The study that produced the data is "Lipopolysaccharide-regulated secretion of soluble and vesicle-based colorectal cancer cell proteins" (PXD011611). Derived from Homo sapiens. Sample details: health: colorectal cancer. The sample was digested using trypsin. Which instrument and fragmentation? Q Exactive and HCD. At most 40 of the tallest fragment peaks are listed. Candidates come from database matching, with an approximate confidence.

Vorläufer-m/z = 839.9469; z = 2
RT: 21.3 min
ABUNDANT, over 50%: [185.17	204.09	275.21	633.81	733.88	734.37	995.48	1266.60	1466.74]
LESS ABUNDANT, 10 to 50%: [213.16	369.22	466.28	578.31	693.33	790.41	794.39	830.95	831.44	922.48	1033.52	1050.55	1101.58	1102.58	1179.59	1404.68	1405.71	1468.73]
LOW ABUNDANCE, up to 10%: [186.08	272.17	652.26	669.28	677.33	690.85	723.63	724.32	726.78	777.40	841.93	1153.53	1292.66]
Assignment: VISSIEQKTDTSDKK
Est. probability: 99%
Alternative assignments: nothing close
PTMs: none; Formula: C70H123N19O28; Backbone bonds with an ion: 10 of 14; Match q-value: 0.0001; Source protein: 14-3-3 protein theta (YWHAQ, P27348); Organism: Homo sapiens; Observed mass: 1677.879 Da
Assignments:
185.17  a2
213.16  b2
275.21  y2
369.22  b4-H2O
578.31  y5
693.33  y6
733.88  y13++
734.37  y13++ 13C
790.41  y14++
794.39  y7
830.95  p-H2O++
831.44  p-NH3++
922.48  y8
1033.52  y9-NH3
1050.55  y9
1101.58  b10
1179.59  y10
1292.66  y11
1404.68  b13
1466.74  y13